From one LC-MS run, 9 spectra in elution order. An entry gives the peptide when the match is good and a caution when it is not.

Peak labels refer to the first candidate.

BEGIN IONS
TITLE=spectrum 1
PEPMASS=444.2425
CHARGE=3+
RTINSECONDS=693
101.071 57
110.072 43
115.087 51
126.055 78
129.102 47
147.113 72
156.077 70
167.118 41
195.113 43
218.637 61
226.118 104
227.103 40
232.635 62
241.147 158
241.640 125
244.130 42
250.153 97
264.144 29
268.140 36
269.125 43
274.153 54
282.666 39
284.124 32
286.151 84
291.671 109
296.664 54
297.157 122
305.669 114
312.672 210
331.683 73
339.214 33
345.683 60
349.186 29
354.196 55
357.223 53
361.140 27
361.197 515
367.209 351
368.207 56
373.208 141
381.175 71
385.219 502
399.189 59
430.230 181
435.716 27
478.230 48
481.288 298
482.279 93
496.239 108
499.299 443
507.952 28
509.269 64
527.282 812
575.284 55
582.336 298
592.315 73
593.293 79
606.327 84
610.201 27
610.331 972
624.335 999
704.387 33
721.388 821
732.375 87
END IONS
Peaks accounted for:
147.113 → y1 +K
373.208 → y3 +PE
430.230 → y4 +G
527.282 → y5 +P
264.144 → y5++
624.335 → y6 +P
312.672 → y6++
721.388 → y7 +P
361.197 → y7++
286.151 → b2 +ER
385.219 → b3 +V
241.640 → b4++ +P
610.331 → b5 +Q
305.669 → b5++
354.196 → b6++ +P
129.102 → y1-H2O
509.269 → y5-H2O
606.327 → y6-H2O
268.140 → b2-H2O
269.125 → b2-NH3
367.209 → b3-H2O
232.635 → b4-H2O++
592.315 → b5-H2O
296.664 → b5-H2O++
297.157 → b5-NH3++
345.683 → b6-NH3++
357.223 → a3
582.336 → a5
167.118 → int. PP-CO
195.113 → int. PP
226.118 → int. PQ
227.103 → int. PE
284.124 → int. GPE
349.186 → int. PPPG
381.175 → int. PGPE
478.230 → int. PPGPE
481.288 → int. RVPQ
575.284 → int. PPPGPE
101.071 → Imm-Q
Peptide call: ERVPQPPPGPEK, probability 99%
Monoisotopic mass: 1329.7041 Da; Error: +1.2 ppm; Stretches of unproven order: E1-R2, P10-E11

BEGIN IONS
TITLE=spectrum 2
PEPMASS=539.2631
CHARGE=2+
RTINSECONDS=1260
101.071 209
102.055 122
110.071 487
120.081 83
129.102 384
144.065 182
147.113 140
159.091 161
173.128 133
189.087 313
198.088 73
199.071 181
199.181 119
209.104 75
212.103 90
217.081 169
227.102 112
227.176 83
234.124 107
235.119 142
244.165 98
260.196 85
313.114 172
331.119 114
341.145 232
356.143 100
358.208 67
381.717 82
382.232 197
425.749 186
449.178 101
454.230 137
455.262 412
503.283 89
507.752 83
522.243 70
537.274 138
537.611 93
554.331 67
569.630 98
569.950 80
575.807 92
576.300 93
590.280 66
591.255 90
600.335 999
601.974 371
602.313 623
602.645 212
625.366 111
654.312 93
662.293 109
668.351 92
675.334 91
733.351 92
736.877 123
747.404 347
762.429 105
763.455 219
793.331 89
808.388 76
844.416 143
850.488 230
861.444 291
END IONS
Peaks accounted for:
147.113 → y1 +K
260.196 → y2 +I
503.283 → y4 +NE
600.335 → y5 +P
747.404 → y6 +F
861.444 → y7 +N
217.081 → b2 +DT
129.102 → y1-H2O
844.416 → y7-NH3
199.071 → b2-H2O
313.114 → b3-H2O
189.087 → a2
341.145 → int. PNE
454.230 → int. PNEI
102.055 → Imm-E
120.081 → Imm-F
Peptide call: DTNFPNEIK, probability 99%
Monoisotopic mass: 1076.5138 Da; Error: -2.0 ppm; Stretches of unproven order: D1-T2, N6-E7

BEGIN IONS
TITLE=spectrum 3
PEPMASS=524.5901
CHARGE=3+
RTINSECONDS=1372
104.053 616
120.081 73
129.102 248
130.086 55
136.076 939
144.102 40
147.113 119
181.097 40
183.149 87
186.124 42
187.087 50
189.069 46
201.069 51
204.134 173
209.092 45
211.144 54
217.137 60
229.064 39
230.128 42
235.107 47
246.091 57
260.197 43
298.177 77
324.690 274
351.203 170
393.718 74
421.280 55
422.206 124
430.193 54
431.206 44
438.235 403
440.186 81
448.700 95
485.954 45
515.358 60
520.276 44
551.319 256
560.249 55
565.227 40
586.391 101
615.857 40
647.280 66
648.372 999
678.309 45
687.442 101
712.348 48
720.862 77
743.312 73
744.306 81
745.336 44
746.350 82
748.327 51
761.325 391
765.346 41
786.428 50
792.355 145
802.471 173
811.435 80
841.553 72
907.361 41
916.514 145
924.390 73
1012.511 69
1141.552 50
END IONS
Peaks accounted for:
147.113 → y1 +K
204.134 → y2 +G
351.203 → y3 +F
438.235 → y4 +S
551.319 → y5 +L
648.372 → y6 +P
324.690 → y6++
811.435 → y7 +Y
1012.511 → y9 +SN
1141.552 → y10 +E
720.862 → y13++ +GNK
189.069 → b2 +MG
431.206 → b4 +NK
560.249 → b5 +E
647.280 → b6 +S
761.325 → b7 +N
924.390 → b8 +Y
129.102 → y1-H2O
130.086 → y1-NH3
186.124 → y2-H2O
712.348 → y13-NH3++
743.312 → b7-H2O
907.361 → b8-NH3
183.149 → int. PL-CO
211.144 → int. PL
235.107 → int. SF
298.177 → int. PLS
104.053 → Imm-M
120.081 → Imm-F
136.076 → Imm-Y
Peptide call: MGNKESNYPLSFGK, probability 99%
Monoisotopic mass: 1570.7450 Da; Error: +2.2 ppm; Stretches of unproven order: N3-K4
Apparently also in the isolation window: MNDTAAAILK (2+, m/z 524.28): b2 246.091, y2 260.197, y5 515.358, y6 586.391, y7 687.442, y8 802.471, y9 916.514

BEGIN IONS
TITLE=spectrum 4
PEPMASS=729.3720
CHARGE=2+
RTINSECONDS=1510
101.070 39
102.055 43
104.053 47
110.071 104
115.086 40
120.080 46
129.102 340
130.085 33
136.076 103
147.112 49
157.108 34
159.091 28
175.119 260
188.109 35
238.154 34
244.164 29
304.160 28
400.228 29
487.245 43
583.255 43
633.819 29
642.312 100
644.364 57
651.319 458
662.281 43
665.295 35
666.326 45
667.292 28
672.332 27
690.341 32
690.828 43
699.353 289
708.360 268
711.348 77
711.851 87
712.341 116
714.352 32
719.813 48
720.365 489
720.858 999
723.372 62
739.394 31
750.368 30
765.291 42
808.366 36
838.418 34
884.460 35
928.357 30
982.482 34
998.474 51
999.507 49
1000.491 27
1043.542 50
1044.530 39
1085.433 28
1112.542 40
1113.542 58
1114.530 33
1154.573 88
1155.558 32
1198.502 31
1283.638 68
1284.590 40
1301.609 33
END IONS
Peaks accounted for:
175.119 → y1 +R
304.160 → y2 +E
1301.609 → y10
651.319 → y10++
998.474 → b8
1154.573 → b9 +R
1283.638 → b10 +E
642.312 → b10++
157.108 → y1-H2O
1284.590 → y10-NH3
720.365 → precursor-H2O++
720.858 → precursor-NH3++
102.055 → Imm-E
104.053 → Imm-M
120.080 → Imm-F
136.076 → Imm-Y
Peptide call: RSFLAYMERER, probability 80%

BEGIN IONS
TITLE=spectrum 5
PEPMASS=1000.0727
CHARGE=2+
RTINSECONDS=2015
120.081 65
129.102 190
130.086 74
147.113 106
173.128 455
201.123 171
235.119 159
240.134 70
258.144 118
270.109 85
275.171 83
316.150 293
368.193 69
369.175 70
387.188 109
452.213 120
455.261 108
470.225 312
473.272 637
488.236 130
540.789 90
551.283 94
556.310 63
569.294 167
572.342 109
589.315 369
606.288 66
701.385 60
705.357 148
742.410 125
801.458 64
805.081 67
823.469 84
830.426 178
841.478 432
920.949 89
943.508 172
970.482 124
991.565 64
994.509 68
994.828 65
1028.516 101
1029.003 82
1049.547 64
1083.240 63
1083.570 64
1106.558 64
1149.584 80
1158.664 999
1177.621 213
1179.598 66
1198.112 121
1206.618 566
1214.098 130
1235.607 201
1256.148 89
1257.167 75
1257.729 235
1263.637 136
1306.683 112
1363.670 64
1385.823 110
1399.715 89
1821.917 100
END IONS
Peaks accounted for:
801.458 → y7
1158.664 → y10 +PFI
1257.729 → y11 +V
1385.823 → y12 +K
742.410 → b8
841.478 → b9 +V
823.469 → b9-H2O
991.565 → precursor-NH3++
120.081 → Imm-F
Peptide call: VSVGAAEKVPFIQVTNLAR, probability 60%
Apparently also in the isolation window: SLDATVPYYRDALGLGEPHIEEVPTQK (3+, m/z 1000.18): y1 147.113, b2 201.123, y2 275.171, b3 316.150, b4 387.188, y4 473.272, b5 488.236, y5 572.342, y6 701.385, y7 830.426, y8 943.508, y10 1177.621

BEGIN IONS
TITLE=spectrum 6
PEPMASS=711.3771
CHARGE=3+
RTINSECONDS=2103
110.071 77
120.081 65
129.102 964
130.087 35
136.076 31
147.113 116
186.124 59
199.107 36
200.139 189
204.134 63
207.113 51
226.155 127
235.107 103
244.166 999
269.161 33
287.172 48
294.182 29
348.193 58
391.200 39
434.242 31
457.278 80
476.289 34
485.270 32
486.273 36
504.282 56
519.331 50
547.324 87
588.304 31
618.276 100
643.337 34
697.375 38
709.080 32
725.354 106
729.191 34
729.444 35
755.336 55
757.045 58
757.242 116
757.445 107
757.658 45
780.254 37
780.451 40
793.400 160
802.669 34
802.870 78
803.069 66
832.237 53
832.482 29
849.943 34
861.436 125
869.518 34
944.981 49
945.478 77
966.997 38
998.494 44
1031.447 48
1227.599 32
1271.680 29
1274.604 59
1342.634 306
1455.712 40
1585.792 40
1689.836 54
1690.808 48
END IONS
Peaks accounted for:
147.113 → y1 +K
244.166 → y2 +P
861.436 → y7
998.494 → y8 +H
1274.604 → y10 +FE
1585.792 → y13 +PTI
793.400 → y13++
849.943 → y14++ +L
966.997 → y16++ +SF
200.139 → b2 +AK
287.172 → b3 +S
434.242 → b4 +F
547.324 → b5 +L
1271.680 → b11
944.981 → b16++
129.102 → y1-H2O
130.087 → y1-NH3
226.155 → y2-H2O
269.161 → b3-H2O
519.331 → a5
348.193 → int. SFL
476.289 → int. KSFL
588.304 → int. PTIFE
618.276 → int. PYEID
110.071 → Imm-H
120.081 → Imm-F
136.076 → Imm-Y
945.478 → b16++ iso1
Peptide call: AKSFLPTIFEHPYEIDPK, probability 99%
Monoisotopic mass: 2131.0990 Da; Error: +4.9 ppm; Stretches of unproven order: A1-K2, P6-I8, F9-E10, P12-D16

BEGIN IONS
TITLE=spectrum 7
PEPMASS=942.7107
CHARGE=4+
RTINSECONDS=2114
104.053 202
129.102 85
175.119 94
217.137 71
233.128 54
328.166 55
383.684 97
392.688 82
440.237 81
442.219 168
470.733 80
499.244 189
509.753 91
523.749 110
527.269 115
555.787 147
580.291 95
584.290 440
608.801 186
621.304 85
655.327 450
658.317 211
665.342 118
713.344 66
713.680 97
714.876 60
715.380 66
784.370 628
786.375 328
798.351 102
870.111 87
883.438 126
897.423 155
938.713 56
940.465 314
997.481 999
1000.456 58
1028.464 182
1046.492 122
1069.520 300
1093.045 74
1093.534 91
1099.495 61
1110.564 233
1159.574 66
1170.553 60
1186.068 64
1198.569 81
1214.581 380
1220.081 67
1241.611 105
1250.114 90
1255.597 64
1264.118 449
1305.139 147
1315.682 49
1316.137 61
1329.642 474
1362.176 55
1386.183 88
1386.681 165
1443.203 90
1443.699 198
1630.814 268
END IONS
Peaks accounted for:
175.119 → y1 +R
440.237 → y4 +GAH
527.269 → y5 +S
584.290 → y6 +G
655.327 → y7 +A
328.166 → y7++
784.370 → y8 +E
392.688 → y8++
940.465 → y10 +GV
470.733 → y10++
997.481 → y11 +G
499.244 → y11++
1110.564 → y12 +I
555.787 → y12++
1241.611 → y13 +M
621.304 → y13++
1069.520 → y21++
713.344 → y21+++
1170.553 → y23++ +SD
1220.081 → y24++ +V
1305.139 → y26++ +GI
658.317 → b6
786.375 → b7 +Q
442.219 → b8++ +P
1046.492 → b9 +Y
523.749 → b9++
1159.574 → b10 +L
580.291 → b10++
608.801 → b11++ +G
665.342 → b12++ +I
714.876 → b13++ +V
1630.814 → b15 +SD
1093.045 → b19++
1186.068 → b21++ +GE
1214.581 → b22++ +G
1264.118 → b23++ +V
1329.642 → b24++ +M
1386.183 → b25++ +I
1443.203 → b27++ +GG
1198.569 → b35+++
383.684 → y8-H2O++
1093.534 → y12-NH3
1255.597 → b23-NH3++
104.053 → Imm-M
713.680 → y21+++ iso1
715.380 → b13++ iso1
1386.681 → b25++ iso1
1443.699 → b27++ iso1
Peptide call: SLRADDQPYLGIVSDPRWDGEGVMIGGVEAGSGAHR, probability 99%
Monoisotopic mass: 3766.8122 Da; Error: +0.4 ppm; Stretches of unproven order: S1-D6, S14-D15, P16-D19, G20-E21, G33-H35

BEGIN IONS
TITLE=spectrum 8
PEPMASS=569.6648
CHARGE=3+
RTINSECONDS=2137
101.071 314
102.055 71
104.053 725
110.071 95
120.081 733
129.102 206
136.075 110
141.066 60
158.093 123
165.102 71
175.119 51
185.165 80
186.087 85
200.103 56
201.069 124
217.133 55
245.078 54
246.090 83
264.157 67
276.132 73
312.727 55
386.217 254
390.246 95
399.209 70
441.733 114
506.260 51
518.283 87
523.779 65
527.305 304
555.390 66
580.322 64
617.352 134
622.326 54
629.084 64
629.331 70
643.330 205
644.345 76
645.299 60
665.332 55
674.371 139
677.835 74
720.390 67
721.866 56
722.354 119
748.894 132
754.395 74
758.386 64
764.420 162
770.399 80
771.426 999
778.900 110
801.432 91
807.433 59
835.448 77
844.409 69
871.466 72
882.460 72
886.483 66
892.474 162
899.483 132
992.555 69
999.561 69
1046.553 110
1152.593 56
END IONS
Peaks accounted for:
518.283 → y4
617.352 → y5 +V
764.420 → y6 +F
835.448 → y7 +A
892.474 → y8 +G
1152.593 → y10 +PY
555.390 → b5
129.102 → y1-H2O
102.055 → Imm-E
120.081 → Imm-F
136.075 → Imm-Y
Peptide call: VTKLLPYGAFVELEK, probability 90%
Monoisotopic mass: 1705.9655 Da; Error: +4.2 ppm; Stretches of unproven order: V1-L5, P6-Y7, E12-K15
Apparently also in the isolation window: MNAQDELKIRDMEILFQPFHSRK (5+, m/z 570.10): b2 246.090, y3 390.246, y4 527.305, y5 674.371, y6 771.426, y7 899.483, y8 1046.553

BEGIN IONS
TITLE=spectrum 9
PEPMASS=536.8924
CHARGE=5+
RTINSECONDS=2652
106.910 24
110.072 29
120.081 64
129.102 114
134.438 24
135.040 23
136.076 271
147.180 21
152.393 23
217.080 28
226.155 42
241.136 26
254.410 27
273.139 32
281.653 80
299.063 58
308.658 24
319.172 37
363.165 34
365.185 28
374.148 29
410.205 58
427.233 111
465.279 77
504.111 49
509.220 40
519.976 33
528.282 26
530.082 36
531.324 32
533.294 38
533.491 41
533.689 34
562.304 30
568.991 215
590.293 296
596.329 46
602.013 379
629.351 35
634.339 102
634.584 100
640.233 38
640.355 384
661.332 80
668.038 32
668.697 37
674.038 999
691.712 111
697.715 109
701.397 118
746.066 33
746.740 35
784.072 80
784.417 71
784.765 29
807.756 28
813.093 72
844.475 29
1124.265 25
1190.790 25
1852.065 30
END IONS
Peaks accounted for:
319.172 → y3 +SGR
531.324 → y5 +VL
465.279 → y8++ +RLE
596.329 → y10++ +FD
701.397 → y12++ +PL
568.991 → y14+++ +FR
602.013 → y15+++ +V
640.355 → y16+++ +D
674.038 → y17+++ +T
697.715 → y18+++ +A
226.155 → b2 +KP
427.233 → b4 +SN
590.293 → b5 +Y
661.332 → b6 +A
844.475 → y14-NH3++
410.205 → b4-NH3
120.081 → Imm-F
136.076 → Imm-Y
Peptide call: KPSNYATDVFRPLFDRLEVLSGR, probability 99%
Monoisotopic mass: 2679.4133 Da; Error: +4.6 ppm; Stretches of unproven order: K1-P2, S3-N4, F10-R11, P12-L13, F14-D15, R16-E18, V19-L20, S21-R23

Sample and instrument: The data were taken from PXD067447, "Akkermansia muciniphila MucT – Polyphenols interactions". Biological source: Akkermansia muciniphila ATCC BAA-835. Sample details: strain: MucT (ATCC BAA-835); material: cells; medium: basal medium; treatment: vehicle control; time: 21 h. Peptides were produced with trypsin as the protease. Instrument: Orbitrap Exploris 480 (fragmentation by HCD).